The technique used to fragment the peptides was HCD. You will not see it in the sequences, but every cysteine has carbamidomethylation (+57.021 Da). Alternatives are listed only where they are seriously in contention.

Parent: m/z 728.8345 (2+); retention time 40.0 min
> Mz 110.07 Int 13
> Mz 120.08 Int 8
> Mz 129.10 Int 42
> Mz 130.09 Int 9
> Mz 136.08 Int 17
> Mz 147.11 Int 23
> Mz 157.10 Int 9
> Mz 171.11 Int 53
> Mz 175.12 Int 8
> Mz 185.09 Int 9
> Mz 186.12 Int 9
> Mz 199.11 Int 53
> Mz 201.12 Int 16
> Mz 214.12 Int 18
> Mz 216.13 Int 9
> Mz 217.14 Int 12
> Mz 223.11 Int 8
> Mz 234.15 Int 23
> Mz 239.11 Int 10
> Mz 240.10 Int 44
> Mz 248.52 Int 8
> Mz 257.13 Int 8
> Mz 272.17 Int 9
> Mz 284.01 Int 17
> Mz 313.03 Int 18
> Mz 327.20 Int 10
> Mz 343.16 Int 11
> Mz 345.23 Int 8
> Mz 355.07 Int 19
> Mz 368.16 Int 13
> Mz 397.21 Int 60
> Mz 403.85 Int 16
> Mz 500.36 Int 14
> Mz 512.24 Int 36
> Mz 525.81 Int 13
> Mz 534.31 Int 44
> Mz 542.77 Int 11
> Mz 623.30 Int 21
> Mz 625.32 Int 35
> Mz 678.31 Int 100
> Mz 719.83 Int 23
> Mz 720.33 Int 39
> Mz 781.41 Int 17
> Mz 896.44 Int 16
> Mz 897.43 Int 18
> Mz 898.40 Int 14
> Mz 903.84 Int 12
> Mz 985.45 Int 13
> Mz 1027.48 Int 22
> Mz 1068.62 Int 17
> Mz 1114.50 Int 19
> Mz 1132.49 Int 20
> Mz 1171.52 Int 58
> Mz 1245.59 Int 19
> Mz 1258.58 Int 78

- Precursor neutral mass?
  A neutral mass of 1455.654 Da follows from (m/z − 1.00728) × 2.

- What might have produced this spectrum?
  {"TPSGSMDGVLDYSK": 0.99}

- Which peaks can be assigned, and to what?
  147.11 = y1, 234.15 = y2, 397.21 = y3, 512.24 = y4, 625.32 = y5, 781.41 = y7, 896.44 = y8, 1027.48 = y9, 1114.50 = y10, 1171.52 = y11, 1258.58 = y12, 678.31 = y13++, 199.11 = b2, 343.16 = b4, 129.10 = y1-H2O, 130.09 = y1-NH3, 216.13 = y2-H2O, 171.11 = a2, 719.83 = prec-H2O++, 157.10 = internal GV, 185.09 = internal PS, 136.08 = imm Y, 720.33 = prec-H2O++ isotope, 897.43 = y8 isotope

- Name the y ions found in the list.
  y1, y2, y3, y4, y5, y7, y8, y9, y10, y11, y12 and y13.

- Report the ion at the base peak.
  The ion at m/z 678.31 is y13++, corresponding to the last 13 residues (PSGSMDGVLDYSK), charge 2+.

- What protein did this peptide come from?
  WD repeat-containing protein 35 (WDR35, Q9P2L0), residues 485 to 498.

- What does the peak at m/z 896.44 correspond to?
  What appears at m/z 896.44 is y8, namely the last 8 residues (DGVLDYSK), charge 1+.